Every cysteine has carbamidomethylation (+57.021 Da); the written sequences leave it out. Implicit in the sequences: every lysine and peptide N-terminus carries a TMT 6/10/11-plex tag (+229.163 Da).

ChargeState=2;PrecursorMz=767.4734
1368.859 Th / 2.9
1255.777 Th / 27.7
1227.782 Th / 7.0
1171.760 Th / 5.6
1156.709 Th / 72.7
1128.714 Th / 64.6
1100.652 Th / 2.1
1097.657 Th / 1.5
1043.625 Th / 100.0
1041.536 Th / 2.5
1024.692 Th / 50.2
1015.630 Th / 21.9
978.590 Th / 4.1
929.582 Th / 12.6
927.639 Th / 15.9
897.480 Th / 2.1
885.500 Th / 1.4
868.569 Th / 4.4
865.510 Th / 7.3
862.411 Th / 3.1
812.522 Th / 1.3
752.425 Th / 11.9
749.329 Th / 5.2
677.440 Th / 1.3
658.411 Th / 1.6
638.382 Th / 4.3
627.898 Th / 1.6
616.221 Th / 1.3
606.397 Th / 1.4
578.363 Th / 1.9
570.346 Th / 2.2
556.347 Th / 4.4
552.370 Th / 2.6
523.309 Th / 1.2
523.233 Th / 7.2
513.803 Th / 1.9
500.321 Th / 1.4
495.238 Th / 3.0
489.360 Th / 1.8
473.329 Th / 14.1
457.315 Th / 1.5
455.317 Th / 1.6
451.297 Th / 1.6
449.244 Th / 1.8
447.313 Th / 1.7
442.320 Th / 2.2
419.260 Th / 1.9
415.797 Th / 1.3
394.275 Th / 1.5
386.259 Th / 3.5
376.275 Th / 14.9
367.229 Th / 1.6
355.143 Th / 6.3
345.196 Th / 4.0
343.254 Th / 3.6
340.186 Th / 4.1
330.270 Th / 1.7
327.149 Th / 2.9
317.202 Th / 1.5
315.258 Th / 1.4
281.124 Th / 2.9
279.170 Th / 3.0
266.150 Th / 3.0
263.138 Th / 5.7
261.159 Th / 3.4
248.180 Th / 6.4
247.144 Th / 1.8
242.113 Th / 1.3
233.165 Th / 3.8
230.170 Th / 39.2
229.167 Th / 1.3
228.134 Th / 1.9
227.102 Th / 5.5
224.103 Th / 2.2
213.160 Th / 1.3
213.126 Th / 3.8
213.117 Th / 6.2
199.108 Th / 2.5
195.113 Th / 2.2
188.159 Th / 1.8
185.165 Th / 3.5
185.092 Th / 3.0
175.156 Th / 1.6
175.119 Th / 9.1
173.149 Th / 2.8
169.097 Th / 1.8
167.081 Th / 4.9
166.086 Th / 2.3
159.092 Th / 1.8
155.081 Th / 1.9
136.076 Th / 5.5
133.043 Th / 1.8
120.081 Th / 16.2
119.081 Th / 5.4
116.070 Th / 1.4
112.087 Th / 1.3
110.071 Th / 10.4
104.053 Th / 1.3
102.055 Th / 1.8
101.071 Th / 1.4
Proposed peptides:
1. DKLNNLVLF	0.95
Mods: only the fixed ones
Formula: C66[13C]8H122N14[15N]2O18
Calculated monoisotopic mass: 1532.9332 Da
Precursor mass error: -0.6 ppm
Backbone bonds with an ion: 6 of 8
Species: Homo sapiens
Fragment matches: {"120.081": "immonium F", "166.086": "y1", "230.170": "cleaved tag", "261.159": "y2-H2O", "279.170": "y2", "317.202": "a1", "345.196": "b1", "513.803": "b5-NH3++", "570.346": "b6-NH3++", "929.582": "b4", "1015.630": "a5", "1043.625": "b5", "1128.714": "a6", "1156.709": "b6", "1227.782": "a7", "1255.777": "b7", "1368.859": "b8"}

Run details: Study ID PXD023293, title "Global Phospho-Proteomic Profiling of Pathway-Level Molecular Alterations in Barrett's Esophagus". The sample was sourced from Homo sapiens. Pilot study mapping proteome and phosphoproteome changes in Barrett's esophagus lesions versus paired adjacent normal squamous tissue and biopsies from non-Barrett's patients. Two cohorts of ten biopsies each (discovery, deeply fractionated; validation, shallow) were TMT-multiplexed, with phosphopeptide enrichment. Experimental condition: material: esophageal biopsy; multiplexed: Barrett's esophagus, paired adjacent normal and non-Barrett's control biopsies. The proteins were cleaved with trypsin. Spectrometer: Q Exactive HF-X. Fragment m/z values are singly charged equivalents where a charge could be assigned, and as recorded otherwise.